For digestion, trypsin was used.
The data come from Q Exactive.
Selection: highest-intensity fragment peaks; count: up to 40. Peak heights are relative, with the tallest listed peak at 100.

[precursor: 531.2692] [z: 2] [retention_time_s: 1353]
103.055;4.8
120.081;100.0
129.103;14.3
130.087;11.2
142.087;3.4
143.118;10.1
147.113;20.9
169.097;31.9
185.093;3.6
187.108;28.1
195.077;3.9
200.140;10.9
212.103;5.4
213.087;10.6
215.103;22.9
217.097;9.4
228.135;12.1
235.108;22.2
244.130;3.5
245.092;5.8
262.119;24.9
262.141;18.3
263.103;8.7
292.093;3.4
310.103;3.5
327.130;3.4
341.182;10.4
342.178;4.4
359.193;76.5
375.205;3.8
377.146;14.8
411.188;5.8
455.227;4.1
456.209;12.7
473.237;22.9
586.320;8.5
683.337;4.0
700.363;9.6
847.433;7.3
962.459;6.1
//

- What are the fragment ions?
  - immonium F, 120.081
- y3, 359.193
- a2, 187.108
- int. FN, 262.119
- b2, 215.103
- y4, 473.237
- int. DF-CO, 235.108
- y1, 147.113
- y2, 262.141
- int. DFN, 377.146
- y1-H2O, 129.103
- y4-NH3, 456.209
- int. NI, 228.135
- y1-NH3, 130.087
- int. NI-CO, 200.140
- int. PD, 213.087
- y3-H2O, 341.182
- y6, 700.363
- int. DF, 263.103
- y5, 586.320
- y7, 847.433
- y8, 962.459
- int. NP, 212.103
- int. NIN, 342.178
- y4-H2O, 455.227
- y6-NH3, 683.337
- int. FNI, 375.205
- int. PD-CO, 185.093
- y2-H2O, 244.130
- int. NPD, 327.130

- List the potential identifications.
    VDFNINPDK [0.99]

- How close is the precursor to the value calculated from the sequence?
  The m/z should be 531.2667 in theory, so the error is +4.6 ppm.

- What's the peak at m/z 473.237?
  Peak at m/z 473.237, assigned y4: the last 4 residues (NPDK), charge 1+.

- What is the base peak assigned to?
  m/z 120.081 is identified as immonium F, representing the immonium ion of phenylalanine.